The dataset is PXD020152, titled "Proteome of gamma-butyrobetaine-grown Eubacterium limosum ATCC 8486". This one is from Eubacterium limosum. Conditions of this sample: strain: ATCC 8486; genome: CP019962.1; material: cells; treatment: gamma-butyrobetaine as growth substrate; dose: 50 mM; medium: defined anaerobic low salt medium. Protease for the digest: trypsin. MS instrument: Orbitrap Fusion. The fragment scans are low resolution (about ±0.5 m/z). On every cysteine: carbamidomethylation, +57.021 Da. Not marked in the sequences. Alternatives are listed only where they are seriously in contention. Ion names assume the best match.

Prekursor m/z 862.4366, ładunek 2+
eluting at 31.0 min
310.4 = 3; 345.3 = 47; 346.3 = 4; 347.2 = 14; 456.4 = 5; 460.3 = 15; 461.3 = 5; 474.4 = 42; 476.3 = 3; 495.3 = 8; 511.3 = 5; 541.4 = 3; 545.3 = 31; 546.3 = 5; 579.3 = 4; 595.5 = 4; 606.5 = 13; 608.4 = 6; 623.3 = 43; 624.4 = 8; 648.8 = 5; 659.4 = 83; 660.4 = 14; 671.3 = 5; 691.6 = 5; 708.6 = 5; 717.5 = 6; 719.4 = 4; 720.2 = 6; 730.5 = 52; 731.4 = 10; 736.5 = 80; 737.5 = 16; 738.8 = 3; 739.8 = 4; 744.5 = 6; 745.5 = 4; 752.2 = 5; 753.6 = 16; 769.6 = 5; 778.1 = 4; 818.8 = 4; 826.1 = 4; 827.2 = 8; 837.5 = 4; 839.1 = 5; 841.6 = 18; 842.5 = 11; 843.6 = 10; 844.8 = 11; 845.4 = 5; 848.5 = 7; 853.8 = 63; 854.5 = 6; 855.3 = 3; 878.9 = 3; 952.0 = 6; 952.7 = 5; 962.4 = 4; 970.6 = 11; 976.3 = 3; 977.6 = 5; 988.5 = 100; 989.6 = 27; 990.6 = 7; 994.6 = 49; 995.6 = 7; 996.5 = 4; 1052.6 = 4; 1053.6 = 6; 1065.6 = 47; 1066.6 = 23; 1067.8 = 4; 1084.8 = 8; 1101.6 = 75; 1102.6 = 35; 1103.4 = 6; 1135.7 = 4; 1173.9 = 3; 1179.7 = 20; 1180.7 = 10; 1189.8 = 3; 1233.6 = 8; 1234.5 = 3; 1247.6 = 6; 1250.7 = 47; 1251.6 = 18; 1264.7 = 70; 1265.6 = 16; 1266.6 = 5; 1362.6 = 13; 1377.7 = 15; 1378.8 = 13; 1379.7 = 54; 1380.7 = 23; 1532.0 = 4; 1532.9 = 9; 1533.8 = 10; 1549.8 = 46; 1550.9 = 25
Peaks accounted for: y(3) = 345.3; b(3) = 347.2; y(4)-H2O = 456.4; b(4) = 460.3; b(4)+i = 461.3; y(4) = 474.4; y(5) = 545.3; y(5)+i = 546.3; b(5)-NH3 = 606.5; b(5) = 623.3; b(5)+i = 624.4; y(6) = 659.4; y(6)+i = 660.4; a(6) = 708.6; b(6)-NH3 = 719.4; y(7) = 730.5; y(7)+i = 731.4; b(6) = 736.5; b(6)+i = 737.5; y(13)(2+) = 753.6; a(7) = 837.5; b(7)-NH3 = 848.5; prec-H2O(2+) = 853.8; y(9)-H2O = 970.6; b(8)-NH3 = 977.6; y(9) = 988.5; y(9)+i = 989.6; b(8) = 994.6; b(8)+i = 995.6; b(9) = 1065.6; b(9)+i = 1066.6; y(10) = 1101.6; y(10)+i = 1102.6; b(10) = 1179.7; b(10)+i = 1180.7; b(11)-NH3 = 1233.6; b(11)-NH3+i = 1234.5; y(11)-NH3 = 1247.6; b(11) = 1250.7; b(11)+i = 1251.6; y(11) = 1264.7; y(11)+i = 1265.6; b(12)-NH3 = 1362.6; y(12) = 1377.7; y(12)+i = 1378.8; b(12) = 1379.7; b(12)+i = 1380.7; b(14) = 1549.8; b(14)+i = 1550.9
Likeliest peptide: FAQLYIEEANAEGIR 0.99
Calculated monoisotopic mass: 1722.8577 Da
Error: +0.5 ppm
Share of listed intensity explained: 83%
Backbone bonds with an ion: 11 of 14
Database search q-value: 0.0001
Measured neutral mass: 1722.859 Da
Residues whose order the peaks leave open: F1-A2, G13-I14